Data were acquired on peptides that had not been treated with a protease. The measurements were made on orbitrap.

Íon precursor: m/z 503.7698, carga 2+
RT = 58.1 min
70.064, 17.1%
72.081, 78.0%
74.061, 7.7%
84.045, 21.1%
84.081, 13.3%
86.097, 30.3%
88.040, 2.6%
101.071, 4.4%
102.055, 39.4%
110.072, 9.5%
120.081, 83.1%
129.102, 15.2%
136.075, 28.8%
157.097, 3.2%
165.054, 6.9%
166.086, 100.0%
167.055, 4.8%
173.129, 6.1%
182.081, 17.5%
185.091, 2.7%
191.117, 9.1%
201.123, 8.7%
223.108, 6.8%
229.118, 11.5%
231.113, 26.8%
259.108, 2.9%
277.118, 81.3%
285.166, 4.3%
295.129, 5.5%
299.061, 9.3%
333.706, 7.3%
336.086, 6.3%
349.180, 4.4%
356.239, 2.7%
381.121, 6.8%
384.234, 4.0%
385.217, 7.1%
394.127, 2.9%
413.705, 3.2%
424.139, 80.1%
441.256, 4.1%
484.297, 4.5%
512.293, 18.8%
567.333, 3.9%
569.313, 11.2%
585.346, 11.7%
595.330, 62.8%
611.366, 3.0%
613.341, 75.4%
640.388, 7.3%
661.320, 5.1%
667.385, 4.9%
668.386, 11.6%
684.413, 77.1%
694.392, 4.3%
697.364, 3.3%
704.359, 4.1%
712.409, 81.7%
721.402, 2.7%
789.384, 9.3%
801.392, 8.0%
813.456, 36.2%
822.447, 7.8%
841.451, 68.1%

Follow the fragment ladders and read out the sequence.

A neutral mass of 1005.525 Da follows from the precursor at m/z 503.7698 with charge 2+.

b series (read from the N-terminus; start 1.007, a proton):
b2 285.166: +284.159 = possibly Q + R
b3 384.234: +99.068 = V
b4 441.256: +57.022 = G
b5 512.293: +71.037 = A
b6 613.341: +101.048 = T
b7 712.409: +99.068 = V
b8 841.451: +129.042 = E
Final b -> MH+ less water: 147.07 = F

What the steps support is (284.159 Da)VGATVEF; they leave the rest open.

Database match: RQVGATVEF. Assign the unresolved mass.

Gap 284.159 -> RQ (284.160)
Calculated mass 1005.524 Da; observed 1005.525 Da.

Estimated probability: 99%
Peaks accounted for: 166.086 [y1], 120.081 [imm F], 712.409 [b7], 277.118 [y2-H2O], 72.081 [imm V], 684.413 [a7], 613.341 [b6], 841.451 [b8], 595.330 [b6-H2O], 102.055 [imm E], 813.456 [a8], 84.045 [imm E-H2O], 512.293 [b5], 129.102 [int(VG-CO)], 585.346 [a6], 229.118 [int(VE)], 201.123 [int(TV)], 74.061 [imm T], 173.129 [int(TV-CO)], 295.129 [y2], 484.297 [a5], 101.071 [imm Q], 694.392 [b7-H2O], 285.166 [b2], 441.256 [b4], 704.359 [y7-H2O], 384.234 [b3], 157.097 [int(VG)], 356.239 [a3]